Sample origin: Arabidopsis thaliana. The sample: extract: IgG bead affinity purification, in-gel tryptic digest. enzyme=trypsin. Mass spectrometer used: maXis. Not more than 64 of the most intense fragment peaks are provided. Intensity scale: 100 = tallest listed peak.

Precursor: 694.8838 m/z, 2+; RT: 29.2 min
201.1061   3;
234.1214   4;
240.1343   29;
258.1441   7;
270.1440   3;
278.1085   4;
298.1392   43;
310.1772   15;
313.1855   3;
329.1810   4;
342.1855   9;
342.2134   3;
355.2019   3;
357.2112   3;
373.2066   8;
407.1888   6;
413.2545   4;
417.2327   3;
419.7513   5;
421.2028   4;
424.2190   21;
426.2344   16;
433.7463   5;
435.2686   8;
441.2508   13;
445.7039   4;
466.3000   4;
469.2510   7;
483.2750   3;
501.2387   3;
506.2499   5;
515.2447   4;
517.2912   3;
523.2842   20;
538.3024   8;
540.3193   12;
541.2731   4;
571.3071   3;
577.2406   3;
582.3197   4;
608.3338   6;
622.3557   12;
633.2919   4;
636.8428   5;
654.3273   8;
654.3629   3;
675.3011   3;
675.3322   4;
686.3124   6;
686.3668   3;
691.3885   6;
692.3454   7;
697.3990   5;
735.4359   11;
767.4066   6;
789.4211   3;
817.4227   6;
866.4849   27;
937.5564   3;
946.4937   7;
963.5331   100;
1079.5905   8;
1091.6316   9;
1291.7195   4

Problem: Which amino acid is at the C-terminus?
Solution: Lysine [K].

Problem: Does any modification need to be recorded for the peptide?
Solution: None.

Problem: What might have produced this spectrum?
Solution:
- PAEKPMIVVNYK (confident)

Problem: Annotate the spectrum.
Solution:
- 310.1772: y2+
- 424.2190: y3+
- 622.3557: y5+
- 735.4359: y6+
- 963.5331: y8+
- 1091.6316: y9+
- 1291.7195: y11+
- 298.1392: b3+
- 426.2344: b4+
- 523.2842: b5+
- 654.3273: b6+
- 767.4066: b7+
- 866.4849: b8+
- 433.7463: b8++
- 483.2750: b9++
- 1079.5905: b10+
- 407.1888: y3-NH3+
- 946.4937: y8-NH3+
- 270.1440: a3+
- 686.3668: precursor-NH3++
- 240.1343: int(EK-H2O)
- 258.1441: int(EK)
- 313.1855: int(VVN)
- 329.1810: int(AEK)
- 342.1855: int(PMI)
- 441.2508: int(PMIV)
- 540.3193: int(PMIVV)
- 654.3629: int(PMIVVN)

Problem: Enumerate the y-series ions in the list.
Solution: y2, y3, y5, y6, y8, y9 and y11.

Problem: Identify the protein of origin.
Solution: Heat shock 70 kDa protein 3 (HSP70-3, O65719), residues 101 to 112.

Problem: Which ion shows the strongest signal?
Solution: At m/z 963.5331 the ion is y8+, which denotes the last 8 residues (PMIVVNYK), charge 1+.